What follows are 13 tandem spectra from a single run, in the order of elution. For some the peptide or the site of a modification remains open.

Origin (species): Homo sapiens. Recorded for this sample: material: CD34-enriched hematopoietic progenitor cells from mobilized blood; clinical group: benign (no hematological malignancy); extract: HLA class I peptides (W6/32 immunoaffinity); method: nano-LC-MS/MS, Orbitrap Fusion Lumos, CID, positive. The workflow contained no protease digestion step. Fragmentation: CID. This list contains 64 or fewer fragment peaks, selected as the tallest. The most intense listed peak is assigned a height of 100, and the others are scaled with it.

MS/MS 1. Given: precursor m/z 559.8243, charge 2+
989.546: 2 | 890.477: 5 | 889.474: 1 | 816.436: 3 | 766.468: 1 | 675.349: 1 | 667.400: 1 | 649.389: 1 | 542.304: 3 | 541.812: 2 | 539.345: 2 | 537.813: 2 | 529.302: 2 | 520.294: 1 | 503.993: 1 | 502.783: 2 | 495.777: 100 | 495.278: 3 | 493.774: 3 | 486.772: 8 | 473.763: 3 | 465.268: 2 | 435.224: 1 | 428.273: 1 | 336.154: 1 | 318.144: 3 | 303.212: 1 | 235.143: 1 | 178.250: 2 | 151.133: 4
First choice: ATYVQPRRK, strong, 90%
From protein: Cleavage and polyadenylation specificity factor subunit 2 (CPSF2, Q9P2I0)
Fragment matches: y2 303.21; b3-H2O 318.14; b3 336.15; b4 435.22; y7-NH3^2 465.27; b8^2 486.77; y4-NH3 539.35; y5-NH3 667.40; y6-NH3 766.47; b7 816.44

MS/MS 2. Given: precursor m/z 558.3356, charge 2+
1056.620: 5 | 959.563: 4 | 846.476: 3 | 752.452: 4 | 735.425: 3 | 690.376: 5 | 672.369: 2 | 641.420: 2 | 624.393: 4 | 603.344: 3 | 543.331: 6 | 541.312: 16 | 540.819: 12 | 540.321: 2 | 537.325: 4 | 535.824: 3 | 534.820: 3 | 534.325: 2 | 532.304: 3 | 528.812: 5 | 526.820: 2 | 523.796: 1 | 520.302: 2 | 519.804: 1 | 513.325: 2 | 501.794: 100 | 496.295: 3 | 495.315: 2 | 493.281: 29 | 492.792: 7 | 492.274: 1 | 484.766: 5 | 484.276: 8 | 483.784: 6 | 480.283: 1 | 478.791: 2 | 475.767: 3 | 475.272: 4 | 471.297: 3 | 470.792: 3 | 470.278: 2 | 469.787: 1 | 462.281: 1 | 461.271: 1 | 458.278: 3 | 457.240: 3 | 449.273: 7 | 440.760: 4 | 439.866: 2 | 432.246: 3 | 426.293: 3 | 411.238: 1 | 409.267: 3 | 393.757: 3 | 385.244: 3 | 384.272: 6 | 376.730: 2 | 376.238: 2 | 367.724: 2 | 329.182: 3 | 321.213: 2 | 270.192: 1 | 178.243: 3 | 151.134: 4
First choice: unknown

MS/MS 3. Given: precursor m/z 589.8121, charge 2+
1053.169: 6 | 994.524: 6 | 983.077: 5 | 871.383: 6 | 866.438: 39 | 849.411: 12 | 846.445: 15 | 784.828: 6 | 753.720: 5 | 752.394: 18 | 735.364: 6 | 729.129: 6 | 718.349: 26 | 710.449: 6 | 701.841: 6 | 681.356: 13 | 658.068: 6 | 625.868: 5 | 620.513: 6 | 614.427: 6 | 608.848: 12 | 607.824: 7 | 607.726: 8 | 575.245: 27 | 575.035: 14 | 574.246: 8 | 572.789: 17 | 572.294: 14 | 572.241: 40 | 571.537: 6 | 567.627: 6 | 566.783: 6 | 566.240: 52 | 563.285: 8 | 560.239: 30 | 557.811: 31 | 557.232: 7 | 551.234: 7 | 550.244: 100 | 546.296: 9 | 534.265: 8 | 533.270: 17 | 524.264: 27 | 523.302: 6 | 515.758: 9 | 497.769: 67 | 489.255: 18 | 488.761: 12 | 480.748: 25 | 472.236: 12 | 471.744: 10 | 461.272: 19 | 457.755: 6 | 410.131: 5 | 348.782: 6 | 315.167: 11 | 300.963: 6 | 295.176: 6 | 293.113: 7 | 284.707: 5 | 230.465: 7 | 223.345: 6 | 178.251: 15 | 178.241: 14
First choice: SPKNAGYKNSL, very strong, 99%
From protein: Nuclear receptor-interacting protein 1 (NRIP1, P48552)
Fragment matches: b3-H2O 295.18; y3-H2O 315.17; y4 461.27; b9-H2O^2 471.74; b9-NH3^2 472.24; b9^2 480.75; y9-H2O^2 488.76; y9-NH3^2 489.26; y9^2 497.77; b10^2 524.26; y10^2 546.30; y6 681.36; b7 718.35; y7-NH3 735.36; y7 752.39; b8 846.45; y8-NH3 849.41; y8 866.44; y9 994.52

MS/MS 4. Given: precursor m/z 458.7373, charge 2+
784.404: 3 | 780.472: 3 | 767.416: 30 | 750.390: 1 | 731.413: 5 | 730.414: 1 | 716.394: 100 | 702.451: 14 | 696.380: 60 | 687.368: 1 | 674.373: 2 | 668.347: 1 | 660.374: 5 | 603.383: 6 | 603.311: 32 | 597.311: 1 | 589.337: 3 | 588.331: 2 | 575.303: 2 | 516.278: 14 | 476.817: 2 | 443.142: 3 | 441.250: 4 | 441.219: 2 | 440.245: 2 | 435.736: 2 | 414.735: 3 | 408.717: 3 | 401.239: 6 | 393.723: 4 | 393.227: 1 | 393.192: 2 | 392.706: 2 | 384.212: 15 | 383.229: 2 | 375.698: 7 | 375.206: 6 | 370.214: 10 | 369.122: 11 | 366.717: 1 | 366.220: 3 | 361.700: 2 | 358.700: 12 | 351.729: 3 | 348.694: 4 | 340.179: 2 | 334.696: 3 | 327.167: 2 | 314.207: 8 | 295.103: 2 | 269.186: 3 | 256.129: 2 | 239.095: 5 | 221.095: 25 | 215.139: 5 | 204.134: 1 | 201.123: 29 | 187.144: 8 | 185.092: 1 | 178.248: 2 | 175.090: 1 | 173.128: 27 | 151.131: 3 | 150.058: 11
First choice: APRTNGVAM, strong, 90%
From protein: Protein FAM168A (FAM168A, Q92567)
Fragment matches: y1 150.06; y2 221.10; b7-NH3^2 340.18; b7^2 348.69; b8-H2O^2 375.21; b8-NH3^2 375.70; b8^2 384.21; b6 597.31; b7 696.38; b8-NH3 750.39; b8 767.42
Probable co-eluting peptide: TVISGPGTGK, charge 2, m/z 458.76; its peaks: b2 201.12; y2 204.13; b3 314.21; b4 401.24; y6 516.28; y7 603.31; y8 716.39

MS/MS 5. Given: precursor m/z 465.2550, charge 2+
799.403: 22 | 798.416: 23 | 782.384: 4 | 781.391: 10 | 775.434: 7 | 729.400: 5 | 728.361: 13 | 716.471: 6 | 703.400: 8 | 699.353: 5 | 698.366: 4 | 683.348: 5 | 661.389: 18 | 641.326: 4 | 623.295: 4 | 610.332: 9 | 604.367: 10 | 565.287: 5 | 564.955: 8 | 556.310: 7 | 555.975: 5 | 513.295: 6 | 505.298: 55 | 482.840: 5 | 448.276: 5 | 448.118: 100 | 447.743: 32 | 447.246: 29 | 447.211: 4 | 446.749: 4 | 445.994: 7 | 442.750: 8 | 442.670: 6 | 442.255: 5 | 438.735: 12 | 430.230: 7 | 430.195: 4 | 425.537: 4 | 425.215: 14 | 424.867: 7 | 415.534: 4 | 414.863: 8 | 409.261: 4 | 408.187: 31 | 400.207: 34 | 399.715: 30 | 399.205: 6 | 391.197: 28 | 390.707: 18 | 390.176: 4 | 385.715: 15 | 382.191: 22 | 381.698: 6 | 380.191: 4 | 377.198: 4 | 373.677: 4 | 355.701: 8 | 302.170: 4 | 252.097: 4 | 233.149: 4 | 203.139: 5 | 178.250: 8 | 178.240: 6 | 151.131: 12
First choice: GPNGVGKSTL, very strong, 99%
From protein: ATP-binding cassette sub-family F member 1 (ABCF1, Q8NE71)
Fragment matches: y2 233.15; b3-NH3 252.10; y3-H2O 302.17; b9-H2O^2 390.71; b9-NH3^2 391.20; b9^2 399.72; b5-NH3 408.19; b5 425.22; y4 448.28; y5 505.30; y6 604.37; b7 610.33; y7 661.39; y8 775.43; b9-NH3 781.39; b9 798.42

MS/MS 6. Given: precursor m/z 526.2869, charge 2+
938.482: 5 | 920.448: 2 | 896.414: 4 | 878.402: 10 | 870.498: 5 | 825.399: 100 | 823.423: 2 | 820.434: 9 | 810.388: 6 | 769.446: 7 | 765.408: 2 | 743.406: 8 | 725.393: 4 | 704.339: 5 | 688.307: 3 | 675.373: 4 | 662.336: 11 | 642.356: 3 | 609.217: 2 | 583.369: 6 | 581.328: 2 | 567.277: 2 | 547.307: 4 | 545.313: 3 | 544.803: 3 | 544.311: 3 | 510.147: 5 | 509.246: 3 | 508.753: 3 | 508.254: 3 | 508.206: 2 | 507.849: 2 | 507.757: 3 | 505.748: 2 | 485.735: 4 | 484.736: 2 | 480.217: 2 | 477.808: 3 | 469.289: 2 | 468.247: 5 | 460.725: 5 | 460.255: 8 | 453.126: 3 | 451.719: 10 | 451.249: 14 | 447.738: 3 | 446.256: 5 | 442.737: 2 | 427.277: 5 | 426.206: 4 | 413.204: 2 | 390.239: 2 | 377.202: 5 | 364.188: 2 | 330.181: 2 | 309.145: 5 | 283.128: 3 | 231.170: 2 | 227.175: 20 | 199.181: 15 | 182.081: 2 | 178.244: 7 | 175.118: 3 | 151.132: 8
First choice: ILYDAVTEK, very strong, 99%
From protein: eIF-2-alpha kinase GCN2 (EIF2AK4, Q9P2K8)
Fragment matches: a2 199.18; b2 227.18; y3 377.20; b3 390.24; y7^2 413.20; y5 547.31; y6 662.34; b6 675.37; y7 825.40; y8 938.48

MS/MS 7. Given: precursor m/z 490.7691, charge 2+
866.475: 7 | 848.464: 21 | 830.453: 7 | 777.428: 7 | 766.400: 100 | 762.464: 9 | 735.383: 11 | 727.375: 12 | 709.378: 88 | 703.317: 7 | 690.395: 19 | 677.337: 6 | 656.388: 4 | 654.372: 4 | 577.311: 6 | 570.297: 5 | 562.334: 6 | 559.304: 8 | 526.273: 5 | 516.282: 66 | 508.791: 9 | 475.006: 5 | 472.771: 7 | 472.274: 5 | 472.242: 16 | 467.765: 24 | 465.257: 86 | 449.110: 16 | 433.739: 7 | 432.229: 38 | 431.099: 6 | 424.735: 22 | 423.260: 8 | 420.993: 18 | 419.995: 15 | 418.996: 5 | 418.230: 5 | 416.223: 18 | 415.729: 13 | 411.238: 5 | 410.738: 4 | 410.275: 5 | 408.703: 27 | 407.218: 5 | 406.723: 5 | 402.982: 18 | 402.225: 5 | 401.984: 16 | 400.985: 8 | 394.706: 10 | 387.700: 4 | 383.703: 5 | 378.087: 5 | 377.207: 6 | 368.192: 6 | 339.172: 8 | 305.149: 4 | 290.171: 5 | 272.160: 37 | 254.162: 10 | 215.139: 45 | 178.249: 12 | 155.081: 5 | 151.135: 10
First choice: RPPNPFGPV, very strong, 99%
From protein: Phosphatidylinositol-binding clathrin assembly protein (PICALM, Q13492)
Fragment matches: internal GP 155.08; y2 215.14; b2 254.16; y3 272.16; b7^2 383.70; b8^2 432.23; b4 465.26; y5 516.28; b6 709.38; y7 727.38; b7 766.40

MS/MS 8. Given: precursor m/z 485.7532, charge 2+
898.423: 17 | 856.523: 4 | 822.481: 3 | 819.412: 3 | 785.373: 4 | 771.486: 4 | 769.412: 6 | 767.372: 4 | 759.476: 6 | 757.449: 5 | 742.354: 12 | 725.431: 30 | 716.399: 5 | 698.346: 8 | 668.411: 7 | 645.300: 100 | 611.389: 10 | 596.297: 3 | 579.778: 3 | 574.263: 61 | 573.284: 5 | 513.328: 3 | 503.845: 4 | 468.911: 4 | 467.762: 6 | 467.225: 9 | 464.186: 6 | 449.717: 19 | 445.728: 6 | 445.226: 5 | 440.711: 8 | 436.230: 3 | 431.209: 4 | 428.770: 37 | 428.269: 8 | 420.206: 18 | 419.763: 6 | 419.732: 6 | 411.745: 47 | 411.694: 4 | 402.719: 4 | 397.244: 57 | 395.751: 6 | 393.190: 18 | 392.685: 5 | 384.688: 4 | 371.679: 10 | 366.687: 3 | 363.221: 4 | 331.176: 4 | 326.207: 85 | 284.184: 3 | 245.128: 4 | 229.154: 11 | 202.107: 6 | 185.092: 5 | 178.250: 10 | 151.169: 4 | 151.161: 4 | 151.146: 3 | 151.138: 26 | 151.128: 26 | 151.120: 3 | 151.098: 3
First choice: YPQGQAPPL, strong, 90%
From protein: Protein transport protein Sec24C (SEC24C, P53992)
Fragment matches: y2 229.15; y3 326.21; y4 397.24; b5 574.26; b6 645.30; b7 742.35

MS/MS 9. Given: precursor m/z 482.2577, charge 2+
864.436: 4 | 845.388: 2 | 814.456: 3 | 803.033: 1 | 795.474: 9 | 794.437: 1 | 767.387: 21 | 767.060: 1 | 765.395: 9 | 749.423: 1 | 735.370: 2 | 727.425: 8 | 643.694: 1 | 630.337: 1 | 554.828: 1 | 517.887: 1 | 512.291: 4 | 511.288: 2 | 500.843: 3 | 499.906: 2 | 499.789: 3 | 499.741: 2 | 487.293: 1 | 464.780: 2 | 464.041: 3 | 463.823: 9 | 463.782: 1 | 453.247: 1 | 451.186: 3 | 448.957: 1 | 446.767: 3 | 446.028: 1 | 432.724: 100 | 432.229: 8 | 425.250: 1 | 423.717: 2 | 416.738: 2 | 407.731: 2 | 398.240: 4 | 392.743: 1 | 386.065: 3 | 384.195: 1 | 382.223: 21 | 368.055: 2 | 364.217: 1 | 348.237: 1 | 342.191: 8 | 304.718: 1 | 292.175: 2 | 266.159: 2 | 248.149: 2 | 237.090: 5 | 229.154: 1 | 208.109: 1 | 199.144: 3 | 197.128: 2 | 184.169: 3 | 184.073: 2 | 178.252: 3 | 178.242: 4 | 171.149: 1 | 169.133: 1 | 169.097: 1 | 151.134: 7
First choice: VPGGRFISM, very strong, 99%
From protein: EEF1A lysine methyltransferase 4 (EEF1AKMT4, P0DPD7)
Fragment matches: a2 169.13; b2 197.13; y2 237.09; b7^2 364.22; y7^2 384.20; b8^2 407.73; y8-H2O^2 423.72; y8^2 432.72; b7 727.43; y7 767.39; b8 814.46; y8 864.44

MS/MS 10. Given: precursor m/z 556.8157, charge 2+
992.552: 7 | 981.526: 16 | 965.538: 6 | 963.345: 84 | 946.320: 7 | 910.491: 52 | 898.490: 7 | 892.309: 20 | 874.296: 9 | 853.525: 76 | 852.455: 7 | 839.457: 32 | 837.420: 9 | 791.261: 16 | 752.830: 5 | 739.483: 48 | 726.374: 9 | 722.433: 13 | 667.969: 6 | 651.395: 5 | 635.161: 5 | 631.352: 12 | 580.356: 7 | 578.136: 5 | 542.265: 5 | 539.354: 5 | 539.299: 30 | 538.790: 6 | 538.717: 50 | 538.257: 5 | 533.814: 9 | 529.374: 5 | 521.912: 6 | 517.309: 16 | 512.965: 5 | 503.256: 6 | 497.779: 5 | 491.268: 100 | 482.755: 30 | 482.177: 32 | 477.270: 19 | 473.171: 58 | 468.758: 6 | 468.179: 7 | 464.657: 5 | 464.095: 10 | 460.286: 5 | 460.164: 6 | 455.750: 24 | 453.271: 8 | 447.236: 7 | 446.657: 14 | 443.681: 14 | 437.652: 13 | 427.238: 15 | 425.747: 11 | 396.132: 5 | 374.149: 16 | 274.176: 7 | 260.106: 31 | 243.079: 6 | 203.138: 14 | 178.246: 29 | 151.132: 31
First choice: MQNPRVLAAL, very strong, 99%
From protein: Nucleosome assembly protein 1-like 4 (NAP1L4, Q99733)
Fragment matches: y2 203.14; b2-NH3 243.08; b2 260.11; y3 274.18; b3 374.15; b8-NH3^2 447.24; b8^2 455.75; b9-NH3^2 482.76; b9^2 491.27; b6 726.37; y7 739.48; b7 839.46; y8 853.53; b8 910.49; b9 981.53

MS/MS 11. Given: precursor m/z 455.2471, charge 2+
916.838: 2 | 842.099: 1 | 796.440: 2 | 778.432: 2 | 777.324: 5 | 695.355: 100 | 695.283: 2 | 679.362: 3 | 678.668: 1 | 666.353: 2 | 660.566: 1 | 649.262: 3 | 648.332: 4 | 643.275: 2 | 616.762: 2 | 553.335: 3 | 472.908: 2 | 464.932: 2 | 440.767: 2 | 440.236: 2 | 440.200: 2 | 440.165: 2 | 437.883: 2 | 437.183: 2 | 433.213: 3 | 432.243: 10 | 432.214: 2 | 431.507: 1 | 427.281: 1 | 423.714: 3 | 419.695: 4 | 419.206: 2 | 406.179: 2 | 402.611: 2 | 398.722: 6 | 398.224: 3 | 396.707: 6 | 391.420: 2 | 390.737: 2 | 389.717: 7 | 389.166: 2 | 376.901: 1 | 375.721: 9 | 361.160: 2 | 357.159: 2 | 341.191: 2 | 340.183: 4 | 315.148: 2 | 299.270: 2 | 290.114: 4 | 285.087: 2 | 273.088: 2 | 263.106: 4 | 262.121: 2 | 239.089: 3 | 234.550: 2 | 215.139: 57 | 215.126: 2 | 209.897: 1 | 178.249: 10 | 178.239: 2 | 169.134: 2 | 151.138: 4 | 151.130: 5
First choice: MPGAPLQPV, moderate, 80% or anything else, very weak, 20%
Fragment matches: y2 215.14; b4 357.16; y5 553.34; b7 695.36

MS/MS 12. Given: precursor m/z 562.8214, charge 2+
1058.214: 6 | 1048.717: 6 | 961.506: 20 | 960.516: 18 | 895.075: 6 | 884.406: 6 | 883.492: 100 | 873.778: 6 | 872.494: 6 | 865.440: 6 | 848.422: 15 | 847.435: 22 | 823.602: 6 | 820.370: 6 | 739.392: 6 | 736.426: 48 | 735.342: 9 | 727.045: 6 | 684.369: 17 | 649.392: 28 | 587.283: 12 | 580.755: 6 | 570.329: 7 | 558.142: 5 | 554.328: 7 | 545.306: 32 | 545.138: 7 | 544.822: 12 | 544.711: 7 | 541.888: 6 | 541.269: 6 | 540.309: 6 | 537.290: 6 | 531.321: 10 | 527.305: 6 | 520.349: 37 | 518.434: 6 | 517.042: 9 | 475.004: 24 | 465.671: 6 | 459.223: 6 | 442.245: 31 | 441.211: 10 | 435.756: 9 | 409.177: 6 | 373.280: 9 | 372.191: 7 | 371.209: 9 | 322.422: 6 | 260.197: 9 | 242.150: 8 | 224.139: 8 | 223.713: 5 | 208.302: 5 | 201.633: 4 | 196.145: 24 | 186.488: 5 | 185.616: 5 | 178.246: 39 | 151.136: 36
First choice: QIFSEFLLK, very strong, 99%
From protein: Dual E2 ubiquitin-conjugating enzyme/E3 ubiquitin-protein ligase BIRC6 (BIRC6, Q9NR09)
Fragment matches: b2-H2O 224.14; b2 242.15; y2 260.20; b3-H2O 371.21; b3-NH3 372.19; y3 373.28; y7^2 442.25; b4-NH3 459.22; y4 520.35; b5-H2O 587.28; y5 649.39; y6 736.43; b7-H2O 847.44; b7-NH3 848.42; b7 865.44; y7 883.49; b8-H2O 960.52; b8-NH3 961.51

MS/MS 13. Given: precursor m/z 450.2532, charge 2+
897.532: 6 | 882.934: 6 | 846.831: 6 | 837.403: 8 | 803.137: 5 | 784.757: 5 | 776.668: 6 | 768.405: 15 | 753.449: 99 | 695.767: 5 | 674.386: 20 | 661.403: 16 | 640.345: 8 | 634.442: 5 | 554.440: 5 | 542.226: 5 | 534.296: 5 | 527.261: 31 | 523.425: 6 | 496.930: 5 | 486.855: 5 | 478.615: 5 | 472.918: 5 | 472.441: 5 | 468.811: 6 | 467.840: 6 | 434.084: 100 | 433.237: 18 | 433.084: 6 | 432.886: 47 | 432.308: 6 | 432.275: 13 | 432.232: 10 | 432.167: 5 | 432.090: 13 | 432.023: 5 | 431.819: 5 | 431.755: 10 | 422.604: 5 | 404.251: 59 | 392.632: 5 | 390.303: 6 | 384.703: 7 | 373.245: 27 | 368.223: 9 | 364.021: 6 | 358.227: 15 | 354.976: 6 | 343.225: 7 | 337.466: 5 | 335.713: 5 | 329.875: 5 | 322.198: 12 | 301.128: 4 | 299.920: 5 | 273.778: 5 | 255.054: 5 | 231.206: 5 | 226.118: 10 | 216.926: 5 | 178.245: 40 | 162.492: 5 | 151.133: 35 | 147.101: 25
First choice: GPAPGFLQL, strong, 90%
From protein: Modulator of apoptosis 1 (MOAP1, Q96BY2)
Fragment matches: b3 226.12; y3 373.25; b6 527.26; b7 640.35; y6 674.39; b8 768.41